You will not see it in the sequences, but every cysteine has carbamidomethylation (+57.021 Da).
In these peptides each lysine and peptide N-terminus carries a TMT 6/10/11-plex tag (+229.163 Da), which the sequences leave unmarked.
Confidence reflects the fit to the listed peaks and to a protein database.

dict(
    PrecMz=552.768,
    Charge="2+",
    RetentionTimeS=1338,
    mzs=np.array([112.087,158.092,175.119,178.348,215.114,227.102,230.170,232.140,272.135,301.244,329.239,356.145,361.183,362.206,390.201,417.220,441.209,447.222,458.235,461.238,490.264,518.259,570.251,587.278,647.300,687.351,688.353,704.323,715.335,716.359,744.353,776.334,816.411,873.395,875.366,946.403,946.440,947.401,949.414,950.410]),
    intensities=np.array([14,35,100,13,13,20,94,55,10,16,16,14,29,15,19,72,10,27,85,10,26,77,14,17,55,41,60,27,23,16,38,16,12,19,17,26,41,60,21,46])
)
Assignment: ACADGPER
Chance of being right: 0.75
Not ruled out: CAADGPER 0.20
Matched peaks (top candidate):
- 112.087: imm. R-NH3
- 158.092: y1-NH3
- 175.119: y1
- 230.170: whole tag
- 441.209: y4-NH3
- 458.235: y4
- 461.238: b2
- 647.300: b4
- 704.323: b5

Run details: Species listed for the study: Homo sapiens and Mus musculus. Cryo-pulverized tumors lysed in 8M urea, LysC/trypsin digested, TMT11 labelled, high-pH RP fractionated (96 to 25 fractions); Fe-NTA phosphopeptide enrichment; Easy-nLC 1200 with Orbitrap Fusion Lumos, HCD. Conditions of this sample: material: patient-derived xenograft tumor; clinical group: ER-positive breast cancer; fraction: 05. enzyme=trypsin. The fragments were produced by HCD.